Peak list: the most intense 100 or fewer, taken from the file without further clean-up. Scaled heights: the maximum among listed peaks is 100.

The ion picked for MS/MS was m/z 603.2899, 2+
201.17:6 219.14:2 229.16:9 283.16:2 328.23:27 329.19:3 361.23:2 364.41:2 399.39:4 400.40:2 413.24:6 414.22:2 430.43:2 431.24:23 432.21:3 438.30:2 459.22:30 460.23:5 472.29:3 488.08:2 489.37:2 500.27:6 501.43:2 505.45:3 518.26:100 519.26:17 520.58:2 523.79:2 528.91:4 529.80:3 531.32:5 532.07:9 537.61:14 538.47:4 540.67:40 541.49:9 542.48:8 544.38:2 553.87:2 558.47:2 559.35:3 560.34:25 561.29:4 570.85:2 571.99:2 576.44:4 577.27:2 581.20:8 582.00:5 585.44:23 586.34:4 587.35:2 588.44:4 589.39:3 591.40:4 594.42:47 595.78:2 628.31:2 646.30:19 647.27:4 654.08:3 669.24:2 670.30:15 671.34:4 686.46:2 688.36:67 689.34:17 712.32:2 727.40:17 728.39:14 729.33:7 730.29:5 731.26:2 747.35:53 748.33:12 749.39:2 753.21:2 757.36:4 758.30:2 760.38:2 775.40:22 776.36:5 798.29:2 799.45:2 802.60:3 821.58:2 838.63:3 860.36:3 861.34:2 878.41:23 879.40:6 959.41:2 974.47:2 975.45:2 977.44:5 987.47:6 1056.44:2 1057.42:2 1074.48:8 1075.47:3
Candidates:
1. DIVMTQSPDSL - near certain
Mods: none; Elemental formula: C50H84N12O20S; Mass error: +0.6 ppm; Cleavages seen: 8 of 10; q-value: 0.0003; Protein: Immunoglobulin kappa variable 4-1 (IGKV4-1, P06312); Location: 21-31; Observed mass: 1204.565 Da
Peak annotations: y2 = 219.14, b2 = 229.16, b3 = 328.23, y4-H2O = 413.24, y4-H2O isotope = 414.22, y4 = 431.24, y4 isotope = 432.21, b4 = 459.22, b4 isotope = 460.23, y5-H2O = 500.27, y5-H2O isotope = 501.43, y5 = 518.26, y5 isotope = 519.26, b5 = 560.34, b5 isotope = 561.29, p-H2O 2+ = 594.42, y6 = 646.30, y6 isotope = 647.27, b6-H2O = 670.30, b6 = 688.36, b6 isotope = 689.34, y7 = 747.35, y7 isotope = 748.33, b7-H2O = 757.36, b7 = 775.40, b7 isotope = 776.36, y8-H2O = 860.36, y8 = 878.41, y8 isotope = 879.40, y9 = 977.44, b9 = 987.47, b10-H2O = 1056.44, b10 = 1074.48, b10 isotope = 1075.47

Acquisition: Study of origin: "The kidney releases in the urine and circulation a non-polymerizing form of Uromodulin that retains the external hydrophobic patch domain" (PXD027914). The biological material was derived from Homo sapiens. Conditions of this sample: method: Orbitrap Fusion Lumos, chymotrypsin digest, CID. Enzyme used for proteolysis: chymotrypsin. Precursors were fragmented using CID. Fragments were measured at unit resolution, so match them within 0.5 m/z.